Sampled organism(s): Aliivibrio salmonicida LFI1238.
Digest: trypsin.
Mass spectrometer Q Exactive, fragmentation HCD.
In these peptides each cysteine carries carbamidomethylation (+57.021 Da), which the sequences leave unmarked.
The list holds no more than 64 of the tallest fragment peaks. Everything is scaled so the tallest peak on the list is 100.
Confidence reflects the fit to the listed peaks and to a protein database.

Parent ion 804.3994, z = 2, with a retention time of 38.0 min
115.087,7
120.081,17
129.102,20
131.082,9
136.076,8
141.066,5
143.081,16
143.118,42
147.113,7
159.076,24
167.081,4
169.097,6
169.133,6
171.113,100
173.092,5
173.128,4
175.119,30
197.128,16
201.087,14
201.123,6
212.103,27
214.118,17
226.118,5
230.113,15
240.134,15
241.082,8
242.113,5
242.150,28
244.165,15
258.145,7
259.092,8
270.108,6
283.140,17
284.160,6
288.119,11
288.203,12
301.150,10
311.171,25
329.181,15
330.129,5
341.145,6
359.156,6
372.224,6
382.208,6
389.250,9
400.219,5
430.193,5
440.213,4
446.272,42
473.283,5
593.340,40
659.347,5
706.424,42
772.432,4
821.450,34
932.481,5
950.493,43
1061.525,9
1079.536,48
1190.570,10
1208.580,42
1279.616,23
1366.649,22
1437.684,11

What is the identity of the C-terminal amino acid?
Residue: arginine (R).

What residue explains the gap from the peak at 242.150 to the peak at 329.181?
Gap: 87.031 | Match: serine (S) | Residue mass: 87.032

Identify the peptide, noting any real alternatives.
#1 VAASAEQ(deam)EDLFGTIR: 99%

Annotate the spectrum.
175.119 y(1), 288.203 y(2), 389.250 y(3), 446.272 y(4), 593.340 y(5), 706.424 y(6), 821.450 y(7), 950.493 y(8), 1079.536 y(9), 1208.580 y(10), 1279.616 y(11), 1366.649 y(12), 1437.684 y(13), 171.113 b(2), 242.150 b(3), 329.181 b(4), 400.219 b(5), 372.224 y(3)-NH3, 932.481 y(8)-H2O, 1061.525 y(9)-H2O, 1190.570 y(10)-H2O, 311.171 b(4)-H2O, 382.208 b(5)-H2O, 143.118 a(2), 115.087 internal AA-CO, 131.082 internal AS-CO, 141.066 internal AS-H2O, 143.081 internal AA, 159.076 internal AS, 173.092 internal AE-CO, 201.087 internal AE, 212.103 internal AAS-H2O, 230.113 internal AAS, 241.082 internal EQ(deam)-H2O, 259.092 internal EQ(deam), 270.108 internal SAE-H2O, 288.119 internal SAE, 301.150 internal AASA, 330.129 internal AEQ(deam), 359.156 internal ASAE, 120.081 F immonium

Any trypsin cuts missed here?
Zero.

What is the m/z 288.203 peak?
The peak at m/z 288.203 is assigned to y(2), which represents the last 2 residues (IR), charge 1+.

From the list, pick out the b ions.
b2, b3, b4 and b5.

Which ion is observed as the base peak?
Assignment for m/z 171.113: b(2), i.e. the first 2 residues (VA), charge 1+.